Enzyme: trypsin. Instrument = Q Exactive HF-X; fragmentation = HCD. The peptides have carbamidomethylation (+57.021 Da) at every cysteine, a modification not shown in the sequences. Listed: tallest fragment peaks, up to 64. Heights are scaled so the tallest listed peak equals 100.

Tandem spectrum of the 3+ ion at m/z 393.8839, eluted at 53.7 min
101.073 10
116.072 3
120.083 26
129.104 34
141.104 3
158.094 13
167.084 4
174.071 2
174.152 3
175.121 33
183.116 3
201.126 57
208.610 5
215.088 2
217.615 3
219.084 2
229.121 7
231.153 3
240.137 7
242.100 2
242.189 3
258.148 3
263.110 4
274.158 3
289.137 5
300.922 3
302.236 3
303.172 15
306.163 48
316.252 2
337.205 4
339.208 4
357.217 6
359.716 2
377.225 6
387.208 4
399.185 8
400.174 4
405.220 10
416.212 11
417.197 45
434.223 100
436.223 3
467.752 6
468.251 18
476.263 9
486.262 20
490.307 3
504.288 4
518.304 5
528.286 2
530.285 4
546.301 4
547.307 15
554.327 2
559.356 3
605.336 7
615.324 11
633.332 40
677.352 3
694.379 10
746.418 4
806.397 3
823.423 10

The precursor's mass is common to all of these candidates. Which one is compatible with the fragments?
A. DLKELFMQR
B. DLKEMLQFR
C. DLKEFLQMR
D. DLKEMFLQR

It's C: DLKEFLQMR. b and y ion matches: 11 for A, 7 for B, 14 for C and 8 for D.

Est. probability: 0.99
What each peak is: 101.073: imm(Q); 120.083: imm(F); 158.094: y1-17; 175.121: y1; 201.126: a2; 217.615: y3^2; 229.121: b2; 240.137: internal-KE-18; 242.189: internal-LK; 258.148: internal-KE; 274.158: y4^2; 289.137: y2-17; 306.163: y2; 339.208: b3-18; 357.217: b3; 387.208: internal-KEF-18; 405.220: internal-KEF; 416.212: y3-18; 417.197: y3-17; 434.223: y3; 467.752: y7-17^2; 468.251: b4-18; 476.263: y7^2; 486.262: b4; 518.304: internal-LKEF; 530.285: y4-17; 547.307: y4; 605.336: a5; 615.324: b5-18; 633.332: b5; 677.352: y5-17; 694.379: y5; 746.418: b6; 806.397: y6-17; 823.423: y6